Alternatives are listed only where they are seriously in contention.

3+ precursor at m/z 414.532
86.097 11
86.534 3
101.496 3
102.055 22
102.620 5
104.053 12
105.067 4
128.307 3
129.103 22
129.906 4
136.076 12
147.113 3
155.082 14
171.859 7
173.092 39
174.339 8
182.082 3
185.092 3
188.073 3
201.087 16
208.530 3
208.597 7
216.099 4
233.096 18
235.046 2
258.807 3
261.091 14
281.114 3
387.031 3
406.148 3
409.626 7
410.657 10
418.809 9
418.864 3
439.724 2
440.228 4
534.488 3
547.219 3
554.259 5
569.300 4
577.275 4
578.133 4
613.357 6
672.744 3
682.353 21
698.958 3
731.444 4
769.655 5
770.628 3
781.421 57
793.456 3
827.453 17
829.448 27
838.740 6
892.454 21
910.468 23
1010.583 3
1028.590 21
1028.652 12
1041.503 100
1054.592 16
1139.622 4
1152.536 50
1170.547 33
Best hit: AEMEVKRESY (prob. 0.99)
Mods: none | Molecular formula: C52H84N14O19S | Calculated monoisotopic mass: 1240.5758 Da | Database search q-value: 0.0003 | Protein: UBX domain-containing protein 4 (UBXN4, Q92575) | Taxon: Homo sapiens | Observed mass: 1240.574 Da | Order taken from the database: R7-S9
Assigned peaks: y1 (182.082); y4 (554.259); y5 (682.353); y6 (781.421); y7 (910.468); y8 (1041.503); y9 (1170.547); b2 (201.087); y7-H2O (892.454); y9-H2O (1152.536); a2 (173.092); internal EM-CO (233.096); internal EM (261.091); imm. E (102.055); imm. M (104.053); imm. Y (136.076)

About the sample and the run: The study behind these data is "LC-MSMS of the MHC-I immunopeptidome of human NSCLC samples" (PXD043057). Organism(s): Homo sapiens. Experimental condition: material: lung tumor tissue; clinical group: non-small cell lung carcinoma; extract: MHC class I immunoprecipitation (W6/32), eluted peptides. No protease digestion was performed before the peptides were measured. Run on orbitrap.